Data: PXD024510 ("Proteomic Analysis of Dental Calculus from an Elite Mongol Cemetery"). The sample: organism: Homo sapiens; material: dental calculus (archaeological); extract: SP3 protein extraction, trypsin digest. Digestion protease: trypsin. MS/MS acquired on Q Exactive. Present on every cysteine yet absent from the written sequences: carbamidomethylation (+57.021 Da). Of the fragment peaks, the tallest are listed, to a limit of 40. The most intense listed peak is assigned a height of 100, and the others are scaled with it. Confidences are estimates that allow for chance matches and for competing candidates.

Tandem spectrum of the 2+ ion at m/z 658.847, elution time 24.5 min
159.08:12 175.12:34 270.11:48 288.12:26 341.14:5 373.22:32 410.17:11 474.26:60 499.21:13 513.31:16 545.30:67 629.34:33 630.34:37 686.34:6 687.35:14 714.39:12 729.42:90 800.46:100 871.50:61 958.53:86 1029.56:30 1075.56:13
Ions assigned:
mz,ion
159.08,b2
175.12,y1
270.11,b3-18
288.12,b3
341.14,b4-18
373.22,y3
474.26,y4
499.21,b6-18
545.30,y5
729.42,y7
800.46,y8
871.50,y9
958.53,y10
1029.56,y11
Likeliest peptide: ASEASAAALATPTR
Posterior probability: 99%
Intensity explained: 83%; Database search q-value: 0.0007; Order taken from the database: A1-S2, A8-L9, P12-T13